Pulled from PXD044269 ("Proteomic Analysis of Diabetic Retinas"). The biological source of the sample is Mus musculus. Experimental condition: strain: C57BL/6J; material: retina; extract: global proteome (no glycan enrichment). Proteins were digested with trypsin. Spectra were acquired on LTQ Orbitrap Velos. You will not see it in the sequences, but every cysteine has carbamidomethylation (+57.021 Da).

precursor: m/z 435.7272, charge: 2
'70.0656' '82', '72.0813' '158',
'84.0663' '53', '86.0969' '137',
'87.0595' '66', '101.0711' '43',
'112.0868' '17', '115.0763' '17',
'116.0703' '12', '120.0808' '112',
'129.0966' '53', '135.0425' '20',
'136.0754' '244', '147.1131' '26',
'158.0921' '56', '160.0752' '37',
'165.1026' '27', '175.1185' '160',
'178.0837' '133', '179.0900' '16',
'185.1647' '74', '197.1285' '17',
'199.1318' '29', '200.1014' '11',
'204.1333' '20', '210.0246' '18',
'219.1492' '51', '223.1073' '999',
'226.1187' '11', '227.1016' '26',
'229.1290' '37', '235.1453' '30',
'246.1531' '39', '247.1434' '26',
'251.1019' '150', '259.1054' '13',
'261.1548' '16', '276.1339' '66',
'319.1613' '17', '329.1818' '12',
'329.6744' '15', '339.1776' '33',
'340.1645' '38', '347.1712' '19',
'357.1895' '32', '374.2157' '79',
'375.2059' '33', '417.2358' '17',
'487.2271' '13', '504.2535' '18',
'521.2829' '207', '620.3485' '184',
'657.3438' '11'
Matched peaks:
72.0813  immonium V
101.0711  immonium Q
112.0868  immonium R-17
120.0808  immonium F
136.0754  immonium Y
158.0921  y1-17
175.1185  y1
200.1014  int. QA
219.1492  int. VF-28
223.1073  a2
229.1290  y2-17
246.1531  y2
247.1434  int. VF
251.1019  b2
276.1339  int. FQ
347.1712  int. FQA
357.1895  y3-17
374.2157  y3
504.2535  y4-17
521.2829  y4
620.3485  y5
Proposed peptides:
1. SYVFQAR (confidence 0.99)
Elemental formula: C40H59N11O11 | Calculated monoisotopic mass: 869.4396 Da | Mass error: +0.3 ppm | Cleavages seen: 5 of 6 | Measured neutral mass: 869.440 Da